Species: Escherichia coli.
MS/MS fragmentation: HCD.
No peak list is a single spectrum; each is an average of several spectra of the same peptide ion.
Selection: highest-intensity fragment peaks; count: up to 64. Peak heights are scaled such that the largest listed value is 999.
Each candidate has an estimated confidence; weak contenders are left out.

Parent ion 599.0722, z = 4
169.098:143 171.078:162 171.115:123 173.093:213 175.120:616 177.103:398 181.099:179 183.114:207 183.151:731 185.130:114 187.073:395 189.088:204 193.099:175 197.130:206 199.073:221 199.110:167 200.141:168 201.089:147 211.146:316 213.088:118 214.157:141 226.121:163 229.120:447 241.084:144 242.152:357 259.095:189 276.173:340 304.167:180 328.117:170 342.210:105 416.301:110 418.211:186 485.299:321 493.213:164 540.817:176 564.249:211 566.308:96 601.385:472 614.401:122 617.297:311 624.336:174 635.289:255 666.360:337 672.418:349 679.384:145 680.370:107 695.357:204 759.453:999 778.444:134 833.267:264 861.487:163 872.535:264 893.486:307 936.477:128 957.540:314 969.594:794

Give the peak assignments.
175.120 (y1 +R), 416.301 (y3 +IK), 601.385 (y5 +GQ), 672.418 (y6 +A), 759.453 (y7 +S), 872.535 (y8 +L), 969.594 (y9 +P), 485.299 (y9^2+), 229.120 (b2 +LD), 342.210 (b3 +L), 679.384 (b6 +LHS), 778.444 (b7 +V), 200.141 (y3-NH3^2+), 540.817 (y10-H2O^2+), 861.487 (b8-H2O)

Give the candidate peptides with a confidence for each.
LDLLHSVTAESEEPLSAGQIKR - secure

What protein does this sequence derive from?
tRNA U34 carboxymethyltransferase (cmoB, P76291), residues 57 to 78.

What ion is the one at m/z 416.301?
The peak at m/z 416.301 is y3: the last 3 residues (IKR), charge 1+.

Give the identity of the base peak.
Peak m/z 759.453 -> y7: the last 7 residues (SAGQIKR), charge 1+.